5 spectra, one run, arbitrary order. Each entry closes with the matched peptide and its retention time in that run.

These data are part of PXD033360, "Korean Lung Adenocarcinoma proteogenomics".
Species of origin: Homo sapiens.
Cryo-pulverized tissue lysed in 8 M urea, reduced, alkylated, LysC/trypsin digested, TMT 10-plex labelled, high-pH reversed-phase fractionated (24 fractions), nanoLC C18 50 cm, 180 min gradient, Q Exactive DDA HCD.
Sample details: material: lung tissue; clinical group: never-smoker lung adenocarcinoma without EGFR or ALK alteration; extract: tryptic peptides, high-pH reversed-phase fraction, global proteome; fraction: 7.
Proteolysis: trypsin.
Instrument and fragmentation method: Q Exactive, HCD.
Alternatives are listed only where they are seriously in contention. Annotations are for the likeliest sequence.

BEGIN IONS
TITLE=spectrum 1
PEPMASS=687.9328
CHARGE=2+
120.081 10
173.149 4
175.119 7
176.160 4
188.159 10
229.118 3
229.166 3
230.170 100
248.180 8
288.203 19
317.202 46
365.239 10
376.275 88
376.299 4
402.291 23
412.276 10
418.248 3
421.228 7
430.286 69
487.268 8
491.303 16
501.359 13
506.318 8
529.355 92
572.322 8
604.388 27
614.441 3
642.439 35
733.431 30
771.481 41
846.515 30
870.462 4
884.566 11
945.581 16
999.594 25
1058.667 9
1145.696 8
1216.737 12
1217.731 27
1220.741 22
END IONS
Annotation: 376.275 [y1 +K[+229.1629]] | 491.303 [y2 +D] | 604.388 [y3 +L] | 733.431 [y4 +E] | 846.515 [y5 +I] | 945.581 [y6 +V] | 1058.667 [y7 +L] | 317.202 [b1 +[+229.1629]-S] | 430.286 [b2 +L] | 529.355 [b3 +V] | 642.439 [b4 +I] | 771.481 [b5 +E] | 884.566 [b6 +L] | 999.594 [b7 +D] | 412.276 [b2-H2O] | 402.291 [a2] | 501.359 [a3] | 614.441 [a4] | 229.118 [int LD] | 230.170 [tag ion]
Peptide call: [+229.1629]-SLVIELDK[+229.1629] (0.99)
RT: 154.7 min

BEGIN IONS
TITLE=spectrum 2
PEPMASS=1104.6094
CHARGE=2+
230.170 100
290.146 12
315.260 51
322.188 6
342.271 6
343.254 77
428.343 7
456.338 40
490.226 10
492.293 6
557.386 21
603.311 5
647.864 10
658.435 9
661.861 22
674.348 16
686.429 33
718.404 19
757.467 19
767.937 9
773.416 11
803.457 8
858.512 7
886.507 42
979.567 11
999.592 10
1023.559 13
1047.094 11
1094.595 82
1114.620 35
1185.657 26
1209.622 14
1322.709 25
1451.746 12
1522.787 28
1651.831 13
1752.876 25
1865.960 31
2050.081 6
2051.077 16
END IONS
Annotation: 290.146 [y2 +RD] | 490.226 [y4 +AE] | 603.311 [y5 +L] | 674.348 [y6 +A] | 773.416 [y7 +V] | 1023.559 [y9 +HL] | 1094.595 [y10 +A] | 1209.622 [y11 +D] | 1451.746 [y13 +EI] | 1522.787 [y14 +A] | 1651.831 [y15 +E] | 1752.876 [y16 +T] | 1865.960 [y17 +L] | 343.254 [b1 +[+229.1629]-I] | 456.338 [b2 +L] | 557.386 [b3 +T] | 686.429 [b4 +E] | 757.467 [b5 +A] | 886.507 [b6 +E] | 999.592 [b7 +I] | 1114.620 [b8 +D] | 1185.657 [b9 +A] | 1322.709 [b10 +H] | 661.861 [b10 2+] | 718.404 [b11 2+ +L] | 767.937 [b12 2+ +V] | 803.457 [b13 2+ +A] | 315.260 [a1] | 428.343 [a2] | 658.435 [a4] | 858.512 [a6] | 322.188 [int AHL] | 230.170 [tag ion]
Peptide call: [+229.1629]-ILTEAEIDAHLVALAERD (0.99)
RT: 168.3 min

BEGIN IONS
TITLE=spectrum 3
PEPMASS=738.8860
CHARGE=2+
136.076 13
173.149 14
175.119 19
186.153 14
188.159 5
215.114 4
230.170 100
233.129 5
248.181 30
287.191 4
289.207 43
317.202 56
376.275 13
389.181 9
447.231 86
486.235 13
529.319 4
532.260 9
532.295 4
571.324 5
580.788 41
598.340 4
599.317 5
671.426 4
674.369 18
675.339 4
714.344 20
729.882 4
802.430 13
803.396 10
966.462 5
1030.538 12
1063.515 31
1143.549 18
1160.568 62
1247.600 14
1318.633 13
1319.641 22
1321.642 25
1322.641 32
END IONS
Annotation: 175.119 [y1 +R] | 447.231 [y4 +SQG] | 675.339 [y6 +LD] | 803.396 [y7 +Q] | 966.462 [y8 +Y] | 1063.515 [y9 +P] | 532.260 [y9 2+] | 1160.568 [y10 +P] | 580.788 [y10 2+] | 317.202 [b1 +[+229.1629]-S] | 674.369 [b4 +PPY] | 802.430 [b5 +Q] | 1030.538 [b7 +LD] | 215.114 [y2-NH3] | 1143.549 [y10-NH3] | 289.207 [a1] | 729.882 [p-H2O 2+] | 389.181 [int PYQ] | 486.235 [int PPYQ] | 599.317 [int PPYQL] | 714.344 [int PPYQLD] | 136.076 [Imm-Y] | 230.170 [tag ion]
Peptide call: [+229.1629]-SPPYQLDSQGR (0.99)
RT: 109.5 min

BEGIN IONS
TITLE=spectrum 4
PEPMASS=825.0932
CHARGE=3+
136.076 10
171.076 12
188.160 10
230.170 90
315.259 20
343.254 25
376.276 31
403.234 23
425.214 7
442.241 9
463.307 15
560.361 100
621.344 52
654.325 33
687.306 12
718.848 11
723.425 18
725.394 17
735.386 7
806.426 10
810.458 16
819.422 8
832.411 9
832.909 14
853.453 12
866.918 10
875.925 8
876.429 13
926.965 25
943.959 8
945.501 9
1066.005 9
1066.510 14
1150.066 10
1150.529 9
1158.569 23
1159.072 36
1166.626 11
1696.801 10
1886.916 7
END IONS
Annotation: 376.276 [y1 +K[+229.1629]] | 463.307 [y2 +S] | 560.361 [y3 +P] | 723.425 [y4 +Y] | 810.458 [y5 +S] | 1166.626 [y8 +EVQ] | 926.965 [y15 2+] | 1066.005 [y17 2+ +YD] | 343.254 [b1 +[+229.1629]-I] | 621.344 [b3 +YD] | 735.386 [b5 +GG] | 806.426 [b6 +A] | 654.325 [b10 2+] | 718.848 [b11 2+ +E] | 832.411 [b13 2+ +VQ] | 875.925 [b14 2+ +S] | 945.501 [b7-NH3] | 866.918 [b14-H2O 2+] | 315.259 [a1] | 819.422 [p-NH3 3+] | 136.076 [Imm-Y] | 230.170 [tag ion] | 832.909 [b13 2+ isotope] | 876.429 [b14 2+ isotope] | 1066.510 [y17 2+ isotope]
Peptide call: [+229.1629]-IYDGGARTEDEVQSYPSK[+229.1629] (0.99)
RT: 119.6 min

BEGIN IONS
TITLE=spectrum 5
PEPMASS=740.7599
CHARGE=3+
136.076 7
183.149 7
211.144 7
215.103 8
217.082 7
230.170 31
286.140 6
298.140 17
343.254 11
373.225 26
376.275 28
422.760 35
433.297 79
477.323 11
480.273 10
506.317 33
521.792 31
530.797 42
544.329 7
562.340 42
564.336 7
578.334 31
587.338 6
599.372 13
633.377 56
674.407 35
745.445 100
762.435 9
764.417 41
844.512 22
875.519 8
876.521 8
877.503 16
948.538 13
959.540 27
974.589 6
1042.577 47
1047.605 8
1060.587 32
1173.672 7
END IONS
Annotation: 376.275 [y1 +K[+229.1629]] | 433.297 [y2 +G] | 562.340 [y3 +E] | 633.377 [y4 +A] | 764.417 [y5 +M] | 877.503 [y6 +I] | 948.538 [y7 +A] | 1047.605 [y8 +V] | 343.254 [b1 +[+229.1629]-L] | 506.317 [b2 +Y] | 674.407 [b4 +PA] | 745.445 [b5 +A] | 844.512 [b6 +V] | 959.540 [b7 +D] | 1060.587 [b8 +T] | 1173.672 [b9 +I] | 544.329 [y3-H2O] | 1042.577 [b8-H2O] | 215.103 [int VD] | 217.082 [int DT] | 286.140 [int AVD] | 136.076 [Imm-Y] | 230.170 [tag ion]
Peptide call: [+229.1629]-LYPAAVDTIVAIMAEGK[+229.1629] (0.99)
RT: 180.9 min